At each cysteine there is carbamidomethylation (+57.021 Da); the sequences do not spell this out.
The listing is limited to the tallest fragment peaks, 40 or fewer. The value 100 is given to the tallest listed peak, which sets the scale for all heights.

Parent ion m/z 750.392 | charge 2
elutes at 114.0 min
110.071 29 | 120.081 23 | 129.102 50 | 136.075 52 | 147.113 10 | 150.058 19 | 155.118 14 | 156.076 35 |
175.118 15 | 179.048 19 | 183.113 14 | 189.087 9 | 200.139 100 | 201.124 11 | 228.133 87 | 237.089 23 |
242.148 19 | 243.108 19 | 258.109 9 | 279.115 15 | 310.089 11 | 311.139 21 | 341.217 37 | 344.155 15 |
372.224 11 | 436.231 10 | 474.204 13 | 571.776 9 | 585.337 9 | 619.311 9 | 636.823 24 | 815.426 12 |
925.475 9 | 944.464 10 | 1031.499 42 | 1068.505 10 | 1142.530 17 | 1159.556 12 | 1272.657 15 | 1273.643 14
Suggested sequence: NILQSETEKLTSH (highly likely, 90%)
PTMs: none
Formula: C63H106N18O24
Theoretical neutral mass: 1498.7627 Da
Intensity explained: 54%
Backbone bonds with an ion: 9 of 12
Assigned peaks: 110.071 = immonium H, 156.076 = y1, 189.087 = internal-TS, 200.139 = a2, 228.133 = b2, 242.148 = internal-LQ, 243.108 = y2, 341.217 = b3, 344.155 = y3, 585.337 = y5, 636.823 = y11^2+, 815.426 = y7, 944.464 = y8, 1031.499 = y9, 1142.530 = y10-NH3, 1159.556 = y10

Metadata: Biological source: Homo sapiens. Fragmented by HCD.